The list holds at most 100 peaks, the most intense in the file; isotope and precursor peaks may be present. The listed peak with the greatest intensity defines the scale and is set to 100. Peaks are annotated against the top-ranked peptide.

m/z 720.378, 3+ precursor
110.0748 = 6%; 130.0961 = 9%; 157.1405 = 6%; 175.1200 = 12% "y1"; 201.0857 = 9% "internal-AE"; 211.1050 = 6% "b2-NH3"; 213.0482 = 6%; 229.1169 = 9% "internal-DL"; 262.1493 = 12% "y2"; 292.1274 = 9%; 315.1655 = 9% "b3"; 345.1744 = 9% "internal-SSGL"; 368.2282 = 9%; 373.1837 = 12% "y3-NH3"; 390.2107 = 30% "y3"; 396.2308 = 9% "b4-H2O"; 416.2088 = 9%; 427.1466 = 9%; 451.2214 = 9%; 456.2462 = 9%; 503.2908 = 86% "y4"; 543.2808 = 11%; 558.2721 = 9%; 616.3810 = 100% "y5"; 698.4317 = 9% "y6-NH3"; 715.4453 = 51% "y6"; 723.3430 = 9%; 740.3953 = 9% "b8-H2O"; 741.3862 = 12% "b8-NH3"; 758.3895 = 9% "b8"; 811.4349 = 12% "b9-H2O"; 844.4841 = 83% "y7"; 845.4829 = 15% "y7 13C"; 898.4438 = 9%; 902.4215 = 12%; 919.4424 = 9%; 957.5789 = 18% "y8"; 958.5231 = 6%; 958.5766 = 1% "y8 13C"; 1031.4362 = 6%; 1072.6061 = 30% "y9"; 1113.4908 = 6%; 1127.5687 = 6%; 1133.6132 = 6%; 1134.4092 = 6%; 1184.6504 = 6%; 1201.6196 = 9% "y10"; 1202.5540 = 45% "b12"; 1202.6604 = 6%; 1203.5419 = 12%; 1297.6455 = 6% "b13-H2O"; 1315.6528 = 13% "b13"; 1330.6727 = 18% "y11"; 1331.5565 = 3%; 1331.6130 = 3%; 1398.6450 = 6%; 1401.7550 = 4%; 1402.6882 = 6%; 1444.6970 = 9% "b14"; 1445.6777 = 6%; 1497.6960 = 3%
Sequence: INSVSSGLAEEDLEVLLQSR
Posterior probability: 99%
Molecular formula: C91H155N25O35
Cleavages seen: 13 of 19
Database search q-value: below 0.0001

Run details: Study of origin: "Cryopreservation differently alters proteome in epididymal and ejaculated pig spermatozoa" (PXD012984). Derived from Sus scrofa domesticus. Recorded for this sample: material: spermatozoa. enzyme=trypsin. Measured on TripleTOF 5600.